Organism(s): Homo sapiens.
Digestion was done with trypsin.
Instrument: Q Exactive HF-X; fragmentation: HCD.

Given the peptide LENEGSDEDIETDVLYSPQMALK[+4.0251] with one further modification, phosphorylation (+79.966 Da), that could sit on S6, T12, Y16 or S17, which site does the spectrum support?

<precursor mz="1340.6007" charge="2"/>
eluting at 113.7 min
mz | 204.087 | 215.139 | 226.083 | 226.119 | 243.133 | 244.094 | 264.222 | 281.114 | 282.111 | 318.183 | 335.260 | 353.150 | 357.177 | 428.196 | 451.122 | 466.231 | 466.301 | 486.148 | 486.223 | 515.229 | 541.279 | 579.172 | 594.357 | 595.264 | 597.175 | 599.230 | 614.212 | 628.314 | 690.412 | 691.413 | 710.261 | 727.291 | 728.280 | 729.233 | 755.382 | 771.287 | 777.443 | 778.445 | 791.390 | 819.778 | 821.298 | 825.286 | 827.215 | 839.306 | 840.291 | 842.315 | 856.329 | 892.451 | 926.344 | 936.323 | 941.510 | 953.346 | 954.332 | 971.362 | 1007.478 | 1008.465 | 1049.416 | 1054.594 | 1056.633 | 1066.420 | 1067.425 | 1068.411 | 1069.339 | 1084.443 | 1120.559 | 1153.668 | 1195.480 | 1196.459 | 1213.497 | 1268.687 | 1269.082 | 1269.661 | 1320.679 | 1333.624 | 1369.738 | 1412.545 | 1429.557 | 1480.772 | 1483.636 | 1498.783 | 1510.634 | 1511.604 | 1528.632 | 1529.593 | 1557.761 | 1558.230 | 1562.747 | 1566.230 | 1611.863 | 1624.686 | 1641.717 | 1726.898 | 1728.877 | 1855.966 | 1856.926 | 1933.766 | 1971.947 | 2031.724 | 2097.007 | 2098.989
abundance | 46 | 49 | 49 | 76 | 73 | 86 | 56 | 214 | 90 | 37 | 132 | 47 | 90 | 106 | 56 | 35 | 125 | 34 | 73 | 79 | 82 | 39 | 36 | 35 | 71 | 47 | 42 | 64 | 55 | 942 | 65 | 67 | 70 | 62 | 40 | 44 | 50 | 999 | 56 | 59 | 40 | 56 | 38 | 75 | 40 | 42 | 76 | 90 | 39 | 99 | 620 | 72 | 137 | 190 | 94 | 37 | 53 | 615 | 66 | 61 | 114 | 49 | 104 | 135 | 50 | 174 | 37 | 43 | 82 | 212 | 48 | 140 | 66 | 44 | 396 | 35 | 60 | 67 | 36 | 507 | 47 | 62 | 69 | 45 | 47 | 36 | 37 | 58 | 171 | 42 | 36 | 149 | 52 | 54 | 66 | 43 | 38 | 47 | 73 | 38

Agreement with y12 at 1369.738, y13 at 1498.783 and y14 at 1611.863 is found for S6 but not for T12. The observation of y8 at 941.510, y9 at 1054.594 and y13 at 1498.783 is consistent with S6 and inconsistent with Y16. The assignment to S6 agrees with y7 at 778.445, y8 at 941.510 and y9 at 1054.594, while the assignment to S17 does not. The modification is located at S6, i.e. LENEGS[+79.9663]DEDIETDVLYSPQMALK[+4.0251].

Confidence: confident, 99%
Marked peaks: y2 = 264.222, y3 = 335.260, y4 = 466.301, y5 = 594.357, y6 = 691.413, y7 = 778.445, y8 = 941.510, y9 = 1054.594, y10 = 1153.668, y11 = 1268.687, y12 = 1369.738, y13 = 1498.783, y14 = 1611.863, y15 = 1726.898, b2 = 243.133, b3 = 357.177, b4 = 486.223, b9 = 1069.339, y13-18 = 1480.772, y19-98 = 2097.007, b7-98 = 727.291, b8-98 = 856.329, b9-98 = 971.362, b10-98 = 1084.443, b11-98 = 1213.497, b13-98 = 1429.557, b14-98 = 1528.632, b15-98 = 1641.717, a2 = 215.139, internal-EN-18 = 226.083, internal-PQ = 226.119, internal-EN = 244.094, internal-PQMA = 428.196, internal-PQMAL = 541.279